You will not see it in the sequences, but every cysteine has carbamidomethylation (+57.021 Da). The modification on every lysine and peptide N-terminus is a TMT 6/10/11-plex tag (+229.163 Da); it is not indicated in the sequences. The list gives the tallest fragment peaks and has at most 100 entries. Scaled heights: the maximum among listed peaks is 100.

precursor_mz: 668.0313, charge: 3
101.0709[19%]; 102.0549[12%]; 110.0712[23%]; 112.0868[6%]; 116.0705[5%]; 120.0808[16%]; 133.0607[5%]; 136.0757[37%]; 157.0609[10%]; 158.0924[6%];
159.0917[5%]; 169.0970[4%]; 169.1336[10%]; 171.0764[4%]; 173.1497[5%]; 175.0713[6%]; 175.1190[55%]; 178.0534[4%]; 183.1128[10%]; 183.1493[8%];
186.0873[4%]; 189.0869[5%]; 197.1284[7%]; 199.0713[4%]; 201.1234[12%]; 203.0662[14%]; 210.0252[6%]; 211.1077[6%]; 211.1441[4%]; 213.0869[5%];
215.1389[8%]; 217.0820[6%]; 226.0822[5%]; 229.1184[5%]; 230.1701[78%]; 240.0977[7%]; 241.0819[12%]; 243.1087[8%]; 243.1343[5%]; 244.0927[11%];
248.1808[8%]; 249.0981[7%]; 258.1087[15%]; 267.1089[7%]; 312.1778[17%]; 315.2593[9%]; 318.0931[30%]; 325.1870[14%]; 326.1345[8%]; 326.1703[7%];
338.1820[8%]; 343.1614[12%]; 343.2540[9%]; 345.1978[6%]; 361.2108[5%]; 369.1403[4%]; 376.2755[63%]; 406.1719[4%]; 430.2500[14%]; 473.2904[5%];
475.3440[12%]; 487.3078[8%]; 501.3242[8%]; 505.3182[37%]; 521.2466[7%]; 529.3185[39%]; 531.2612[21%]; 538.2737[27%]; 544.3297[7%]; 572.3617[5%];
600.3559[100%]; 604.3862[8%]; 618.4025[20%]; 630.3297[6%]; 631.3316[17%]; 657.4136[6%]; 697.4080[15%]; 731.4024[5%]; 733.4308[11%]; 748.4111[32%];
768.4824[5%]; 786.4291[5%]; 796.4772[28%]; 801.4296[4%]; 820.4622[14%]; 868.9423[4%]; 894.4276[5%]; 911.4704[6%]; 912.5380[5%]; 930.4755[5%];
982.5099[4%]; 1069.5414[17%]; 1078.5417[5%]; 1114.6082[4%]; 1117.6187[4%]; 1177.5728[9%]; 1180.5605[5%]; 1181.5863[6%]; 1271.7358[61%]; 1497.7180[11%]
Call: EAVAPVQEESDLEK [99%]
Modified residues: only the fixed ones
Molecular formula: C81[13C]8H146N18[15N]2O31
Precursor error: +2.4 ppm
Intensity explained: 39%
Protein: Cytoplasmic dynein 1 intermediate chain 2 (DYNC1I2, Q13409)
Residues the ladder does not order: E1-A2
Peaks accounted for: 101.07 = Q immonium, 102.05 = E immonium, 230.17 = tag ion, 325.19 = internal PVQ, 376.28 = y1, 430.25 = b2, 487.31 = y2-H2O, 501.32 = a3, 505.32 = y2, 529.32 = b3, 531.26 = y7-NH3²⁺, 572.36 = a4, 600.36 = b4, 618.40 = y3, 697.41 = b5, 733.43 = y4, 768.48 = a6, 796.48 = b6, 820.46 = y5, 1078.54 = y7

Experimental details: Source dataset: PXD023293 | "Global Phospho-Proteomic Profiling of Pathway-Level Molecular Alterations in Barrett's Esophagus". The origin of the sample is Homo sapiens. Protease used: trypsin. The instrument used was Q Exactive HF-X. Fragment m/z values are singly charged equivalents where a charge could be assigned, and as recorded otherwise.